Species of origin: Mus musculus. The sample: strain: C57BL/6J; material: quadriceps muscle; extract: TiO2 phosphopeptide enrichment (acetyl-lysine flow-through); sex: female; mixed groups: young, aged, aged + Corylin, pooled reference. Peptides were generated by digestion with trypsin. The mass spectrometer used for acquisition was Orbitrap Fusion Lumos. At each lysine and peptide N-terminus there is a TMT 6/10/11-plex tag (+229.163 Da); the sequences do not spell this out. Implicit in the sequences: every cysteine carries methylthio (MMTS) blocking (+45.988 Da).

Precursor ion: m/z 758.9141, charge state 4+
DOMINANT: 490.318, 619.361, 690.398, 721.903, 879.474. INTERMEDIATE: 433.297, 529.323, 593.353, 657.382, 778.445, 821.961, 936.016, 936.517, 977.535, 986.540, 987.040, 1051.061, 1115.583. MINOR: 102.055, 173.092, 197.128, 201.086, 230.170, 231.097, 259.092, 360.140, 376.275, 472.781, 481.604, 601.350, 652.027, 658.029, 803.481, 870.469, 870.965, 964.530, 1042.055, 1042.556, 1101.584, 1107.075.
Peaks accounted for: y1 = 376.275, y2 = 433.297, y3 = 490.318, y4 = 619.361, y5 = 690.398, y6 = 803.481, b4^2+ = 472.781, b5^2+ = 529.323, b6^2+ = 593.353, b7^2+ = 657.382, b8^2+ = 721.903, b9^2+ = 778.445, b10^2+ = 821.961, b11^2+ = 879.474, b12^2+ = 936.016, b13^2+ = 986.540, b14^2+ = 1051.061, b15^2+ = 1115.583, y4-H2O = 601.350, b11-H2O^2+ = 870.469, b11-NH3^2+ = 870.965, b13-H2O^2+ = 977.535, b14-H2O^2+ = 1042.055, b14-NH3^2+ = 1042.556, b15-NH3^2+ = 1107.075, int(AE-CO) = 173.092, int(AE) = 201.086, int(TE) = 231.097, int(EQ[Deamidated]) = 259.092, int(TEQ[Deamidated]) = 360.140, immonium E = 102.055, tag ion = 230.170, b12^2+ isotope = 936.517, b13^2+ isotope = 987.040
Candidate: ENKNLQQEISDLTEQ[Deamidated]IAEGGK
Match confidence: about even, 50%
Other candidates: ENKNLQQEISDLTEQIAEGGK isolated at M+1, about even, 45%
Neutral mass: 3031.627 Da